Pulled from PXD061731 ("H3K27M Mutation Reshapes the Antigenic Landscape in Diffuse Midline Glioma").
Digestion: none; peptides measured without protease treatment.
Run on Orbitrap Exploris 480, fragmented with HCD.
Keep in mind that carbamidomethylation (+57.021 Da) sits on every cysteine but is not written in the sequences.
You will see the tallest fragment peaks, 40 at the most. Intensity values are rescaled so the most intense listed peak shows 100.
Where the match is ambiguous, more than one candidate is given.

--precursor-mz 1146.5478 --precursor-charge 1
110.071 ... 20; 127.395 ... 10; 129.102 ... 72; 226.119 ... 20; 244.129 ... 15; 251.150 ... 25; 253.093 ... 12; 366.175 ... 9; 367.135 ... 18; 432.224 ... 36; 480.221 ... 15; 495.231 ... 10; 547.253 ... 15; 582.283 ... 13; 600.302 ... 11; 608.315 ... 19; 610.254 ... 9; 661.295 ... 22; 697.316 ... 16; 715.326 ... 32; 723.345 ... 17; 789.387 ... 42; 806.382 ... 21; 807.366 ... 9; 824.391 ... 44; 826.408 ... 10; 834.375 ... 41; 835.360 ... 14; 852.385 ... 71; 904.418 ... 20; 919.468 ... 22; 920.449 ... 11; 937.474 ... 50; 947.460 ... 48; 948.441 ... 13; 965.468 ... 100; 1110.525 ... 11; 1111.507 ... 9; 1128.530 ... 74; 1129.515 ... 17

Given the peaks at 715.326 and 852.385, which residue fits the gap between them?
The separation is 137.059, consistent with histidine (H) at residue mass 137.059.

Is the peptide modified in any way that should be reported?
No, none.

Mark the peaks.
Imm-H 110.071; int. DK 244.129; int. HL 251.150; int. DH 253.093; int. DHL 366.175; int. NDH 367.135; y3 432.224; int. NDHL 480.221; int. KNDH 495.231; y4 547.253; b5-18 582.283; b5 600.302; y5 661.295; b6-18 697.316; b6 715.326; y6 789.387; a7 824.391; b7-18 834.375; b7-17 835.360; b7 852.385; y7 904.418; a8 937.474; b8-18 947.460; b8-17 948.441; b8 965.468; precursor-18 1128.530; precursor-17 1129.515

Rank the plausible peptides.
EIDKNDHLY
Probability: 99%

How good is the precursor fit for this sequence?
Since the calculated m/z is 1146.5426, the error works out to +4.6 ppm.

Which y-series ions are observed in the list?
y3, y4, y5, y6 and y7.

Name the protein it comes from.
Melanoma-associated antigen D2 (MAGED2, Q9UNF1), residues 338 to 346.